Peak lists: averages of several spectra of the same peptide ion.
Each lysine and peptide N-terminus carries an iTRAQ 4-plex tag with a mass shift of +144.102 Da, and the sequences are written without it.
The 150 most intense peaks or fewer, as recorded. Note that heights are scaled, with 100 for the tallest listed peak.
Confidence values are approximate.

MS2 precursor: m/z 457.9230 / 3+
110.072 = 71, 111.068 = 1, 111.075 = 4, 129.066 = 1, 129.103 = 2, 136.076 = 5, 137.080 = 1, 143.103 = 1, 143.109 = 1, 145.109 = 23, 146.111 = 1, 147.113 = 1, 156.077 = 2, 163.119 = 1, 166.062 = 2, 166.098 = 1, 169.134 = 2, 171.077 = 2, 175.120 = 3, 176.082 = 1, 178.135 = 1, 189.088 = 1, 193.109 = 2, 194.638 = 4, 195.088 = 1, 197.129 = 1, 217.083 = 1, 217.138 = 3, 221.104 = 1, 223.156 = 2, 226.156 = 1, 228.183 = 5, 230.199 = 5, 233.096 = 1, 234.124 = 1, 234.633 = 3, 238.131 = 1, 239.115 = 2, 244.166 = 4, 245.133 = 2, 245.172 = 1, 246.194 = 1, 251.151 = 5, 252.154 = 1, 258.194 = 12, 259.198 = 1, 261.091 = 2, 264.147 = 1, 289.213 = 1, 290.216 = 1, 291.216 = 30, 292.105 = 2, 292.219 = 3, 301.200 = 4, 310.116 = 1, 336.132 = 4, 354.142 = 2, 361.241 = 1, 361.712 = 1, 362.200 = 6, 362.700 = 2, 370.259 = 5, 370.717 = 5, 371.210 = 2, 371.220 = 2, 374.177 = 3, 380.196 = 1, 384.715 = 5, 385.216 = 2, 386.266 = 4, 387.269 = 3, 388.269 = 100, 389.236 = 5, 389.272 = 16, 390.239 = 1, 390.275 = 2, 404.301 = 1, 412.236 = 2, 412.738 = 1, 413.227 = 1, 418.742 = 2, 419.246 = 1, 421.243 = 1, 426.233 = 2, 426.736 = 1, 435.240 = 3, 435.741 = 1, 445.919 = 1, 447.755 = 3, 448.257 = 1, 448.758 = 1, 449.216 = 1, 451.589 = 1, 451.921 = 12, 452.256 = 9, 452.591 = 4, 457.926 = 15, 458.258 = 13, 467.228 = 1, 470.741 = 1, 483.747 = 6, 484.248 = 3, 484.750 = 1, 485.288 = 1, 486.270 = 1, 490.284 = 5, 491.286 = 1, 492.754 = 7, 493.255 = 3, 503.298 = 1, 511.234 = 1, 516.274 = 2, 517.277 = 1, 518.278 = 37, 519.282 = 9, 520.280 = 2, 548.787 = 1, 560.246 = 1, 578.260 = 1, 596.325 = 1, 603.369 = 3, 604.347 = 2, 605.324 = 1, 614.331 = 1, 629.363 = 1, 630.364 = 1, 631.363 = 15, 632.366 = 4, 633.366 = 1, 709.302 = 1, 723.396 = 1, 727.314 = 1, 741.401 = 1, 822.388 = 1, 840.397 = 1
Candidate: LMELHTDPK
Conf.: confident
Other possibilities: none in contention
Modified residues: only the fixed ones
Calculated mass: 1370.7472 Da
Bonds covered: 8 of 8
Protein: Small ribosomal subunit protein eS1 (RPS3A, O97313)
Location: 228-236
Species: Plasmodium falciparum
Fragment assignments:
y2: 388.269
imm(H): 110.072
b3: 518.278
y1: 291.216
whole tag: 145.109
y2+i: 389.272
precursor^3: 457.926
b4: 631.363
precursor^3+i: 458.258
b1: 258.194
precursor-18^3: 451.921
precursor-18^3+i: 452.256
b3+i: 519.282
b7^2: 492.754
y5-18^2: 362.200
b7-18^2: 483.747
a3: 490.284
a1: 230.199
int(LH): 251.151
b2: 389.236
y2-18: 370.259
b5^2: 384.715
b4+i: 632.366
y2^2: 194.638
int(HTD-18): 336.132
imm(H)+i: 111.075
precursor-18^3+2i: 452.591
a4: 603.369
y1+i: 292.219
b7^2+i: 493.255
int(MEL): 374.177
b7-18^2+i: 484.248
b6^2: 435.240
int(HTD): 354.142
y4: 604.347
b3+2i: 520.280
int(HT): 239.115
y5^2: 371.210
int(LH-28): 223.156
int(ME): 261.091
y5-18^2+i: 362.700
y2+2i: 390.275
y6-18^2: 418.742
b5^2+i: 385.216
b6-18^2: 426.233
b1+i: 259.198
y3: 503.298
int(HT-18): 221.104
b7-18^2+2i: 484.750
int(TD): 217.083
b4+2i: 633.366
int(TD-28): 189.088
a3+i: 491.286
b2+i: 390.239
b6^2+i: 435.741
int(ME-28): 233.096
y8-18^2: 548.787
y5: 741.401
a2: 361.241
int(LHTD): 467.228
y6-18^2+i: 419.246
int(LH)+i: 252.154
b6-18^2+i: 426.736
whole tag+i: 146.111
y5-18: 723.396
int(ELH): 380.196
y3-18: 485.288
y3-17: 486.270
int(MELH): 511.234

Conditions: organism=Plasmodium falciparum. Peptides were fragmented with HCD.